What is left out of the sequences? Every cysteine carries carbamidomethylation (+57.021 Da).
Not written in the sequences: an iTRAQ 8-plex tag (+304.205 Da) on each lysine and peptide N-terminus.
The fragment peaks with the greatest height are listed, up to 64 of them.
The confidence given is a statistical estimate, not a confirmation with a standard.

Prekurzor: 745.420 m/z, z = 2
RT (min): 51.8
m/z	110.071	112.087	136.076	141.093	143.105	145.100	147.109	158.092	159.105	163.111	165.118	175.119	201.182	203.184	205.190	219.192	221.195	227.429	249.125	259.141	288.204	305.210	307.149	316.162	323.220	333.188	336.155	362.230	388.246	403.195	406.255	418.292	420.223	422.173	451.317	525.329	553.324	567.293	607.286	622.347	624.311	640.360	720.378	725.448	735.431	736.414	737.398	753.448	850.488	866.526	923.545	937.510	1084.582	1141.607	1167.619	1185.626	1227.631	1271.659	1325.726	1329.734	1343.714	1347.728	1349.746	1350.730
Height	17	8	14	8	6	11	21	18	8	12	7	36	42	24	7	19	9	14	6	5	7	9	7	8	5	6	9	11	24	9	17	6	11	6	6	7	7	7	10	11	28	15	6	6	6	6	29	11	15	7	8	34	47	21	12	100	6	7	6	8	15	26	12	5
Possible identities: {"TFSLLGFSGTR": "99%"}
Share of listed intensity explained: 42%; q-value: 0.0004; Observed mass: 1488.825 Da; Stretches of unproven order: G9-T10
Identified fragments:
112.09,immonium R-NH3
158.09,y1-NH3
175.12,y1
259.14,y2-NH3
316.16,y3-NH3
333.19,y3
403.20,y4-NH3
406.26,b1
420.22,y4
525.33,a2
553.32,b2
567.29,y5
607.29,y6-NH3
622.35,b3-H2O
624.31,y6
640.36,b3
720.38,y7-NH3
725.45,a4
735.43,b4-H2O
736.41,precursor-H2O^2
737.40,y7
753.45,b4
850.49,y8
866.53,b5
923.55,b6
937.51,y9
1084.58,y10

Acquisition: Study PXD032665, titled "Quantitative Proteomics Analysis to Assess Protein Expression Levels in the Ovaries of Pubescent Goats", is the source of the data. Organism: Capra hircus. Recorded for this sample: strain: Anhui white goat; material: ovary; itraq mix: prepubertal and pubertal ovaries. Proteolysis was carried out with trypsin. The mass spectrometer was Q Exactive HF.